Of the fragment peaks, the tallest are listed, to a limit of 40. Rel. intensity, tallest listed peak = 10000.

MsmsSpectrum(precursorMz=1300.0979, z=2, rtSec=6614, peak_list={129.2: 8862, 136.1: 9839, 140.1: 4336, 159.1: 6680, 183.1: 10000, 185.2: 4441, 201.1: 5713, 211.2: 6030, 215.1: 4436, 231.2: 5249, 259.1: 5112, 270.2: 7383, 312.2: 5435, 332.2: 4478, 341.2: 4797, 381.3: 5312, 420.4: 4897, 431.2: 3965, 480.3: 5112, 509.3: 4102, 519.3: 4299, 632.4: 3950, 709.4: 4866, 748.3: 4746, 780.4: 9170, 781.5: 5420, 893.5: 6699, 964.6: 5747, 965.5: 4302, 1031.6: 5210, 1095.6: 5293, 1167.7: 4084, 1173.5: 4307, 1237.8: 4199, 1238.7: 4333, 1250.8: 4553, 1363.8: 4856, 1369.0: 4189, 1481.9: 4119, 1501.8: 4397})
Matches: {"GFGFVTMTNYDEAAMAIASLNGYR": "90%"}
Elemental formula: C115H171N29O36S2
Error: -2.7 ppm
Matched intensity: 32%
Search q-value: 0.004
Order not fixed by the main ion series: G1-Y10, D11-E12, S19-L20, N21-R24
Interpreted peaks: [(136.1, "immonium Y"), (480.3, "a5"), (509.3, "y4"), (709.4, "y6"), (780.4, "y7"), (781.5, "y7 M+1"), (893.5, "y8"), (964.6, "y9"), (965.5, "y9 M+1"), (1095.6, "y10"), (1237.8, "y12"), (1481.9, "y14")]

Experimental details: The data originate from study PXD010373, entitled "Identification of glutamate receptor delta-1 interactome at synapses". The material is from Mus musculus. Recorded for this sample: strain: Swiss; material: brain synaptic membrane fraction; time: postnatal day 15; extract: immunoprecipitation, on-bead tryptic digest. The peptides come from proteins digested with trypsin. Fragment spectra were generated by HCD and measured on Orbitrap Fusion Lumos. MS2 resolution: low (0.5 m/z tolerance).